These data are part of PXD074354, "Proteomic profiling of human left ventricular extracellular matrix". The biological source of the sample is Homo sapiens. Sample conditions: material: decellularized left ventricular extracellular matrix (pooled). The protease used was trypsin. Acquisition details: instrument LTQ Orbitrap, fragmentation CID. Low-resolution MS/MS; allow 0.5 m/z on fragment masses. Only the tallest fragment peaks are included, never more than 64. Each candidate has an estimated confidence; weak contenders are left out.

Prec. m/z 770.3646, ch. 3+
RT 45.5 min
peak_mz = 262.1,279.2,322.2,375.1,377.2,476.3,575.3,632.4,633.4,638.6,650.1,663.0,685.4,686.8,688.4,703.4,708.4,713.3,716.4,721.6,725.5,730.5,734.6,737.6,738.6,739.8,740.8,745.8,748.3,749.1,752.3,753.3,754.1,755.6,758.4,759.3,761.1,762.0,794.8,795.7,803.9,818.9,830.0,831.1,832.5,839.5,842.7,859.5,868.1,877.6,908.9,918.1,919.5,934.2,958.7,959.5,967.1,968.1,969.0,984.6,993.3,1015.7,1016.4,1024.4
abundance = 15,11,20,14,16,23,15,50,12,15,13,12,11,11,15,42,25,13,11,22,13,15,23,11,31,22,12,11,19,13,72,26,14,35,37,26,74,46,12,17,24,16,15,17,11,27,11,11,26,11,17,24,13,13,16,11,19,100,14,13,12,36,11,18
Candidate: FNLPEDDKGSEASSEAGVVTTR (prob. 99%)
Calculated monoisotopic mass: 2308.0819 Da | Mass error: -4.3 ppm | Matched intensity: 34% | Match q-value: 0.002 | Protein: Myopalladin (MYPN, Q86TC9) | Location: 600-621 | Cleavage: one end was not made by the enzyme
Assigned peaks:
- y3, 377.2
- y4, 476.3
- y5, 575.3
- y6, 632.4
- y7, 703.4
- y8, 832.5
- y19++, 968.1
- y20++, 1024.4
- b2, 262.1
- b3, 375.1
- b6, 716.4
- b8, 959.5
- b9, 1016.4
- b15++, 803.9
- b16++, 839.5
- b17++, 868.1
- b19++, 967.1
- y7-H2O, 685.4
- y9 or y18++, 919.5
- y6 isotope, 633.4